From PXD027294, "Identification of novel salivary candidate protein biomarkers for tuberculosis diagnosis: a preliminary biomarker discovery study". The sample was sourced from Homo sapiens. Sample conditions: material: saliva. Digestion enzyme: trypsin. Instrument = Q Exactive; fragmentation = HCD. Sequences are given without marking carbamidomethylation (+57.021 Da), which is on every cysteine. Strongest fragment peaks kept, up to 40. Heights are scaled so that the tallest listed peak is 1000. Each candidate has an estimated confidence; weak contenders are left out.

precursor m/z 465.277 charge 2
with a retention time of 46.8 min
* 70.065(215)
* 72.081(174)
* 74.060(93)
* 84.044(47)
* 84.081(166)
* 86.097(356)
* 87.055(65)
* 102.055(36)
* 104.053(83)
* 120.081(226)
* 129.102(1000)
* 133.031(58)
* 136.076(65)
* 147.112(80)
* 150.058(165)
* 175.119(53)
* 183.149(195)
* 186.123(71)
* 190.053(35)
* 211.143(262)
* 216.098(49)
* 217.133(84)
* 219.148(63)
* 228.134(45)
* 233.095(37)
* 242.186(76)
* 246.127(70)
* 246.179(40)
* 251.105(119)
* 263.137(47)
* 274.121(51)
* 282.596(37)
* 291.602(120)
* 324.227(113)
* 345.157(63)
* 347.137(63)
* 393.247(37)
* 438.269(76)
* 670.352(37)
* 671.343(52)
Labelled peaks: Imm-P 70.065; Imm-T 74.060; Imm-K-NH3 84.081; Imm-L/I 86.097; Imm-N 87.055; Imm-M 104.053; y1 150.058; y2-H2O 233.095; b2 242.186; y2 251.105; internal-PLL 324.227; y3-H2O 347.137; internal-PLLN 438.269; y6-H2O 670.352; y6-NH3 671.343
Possible identities:
* LKPLLNTM: 0.45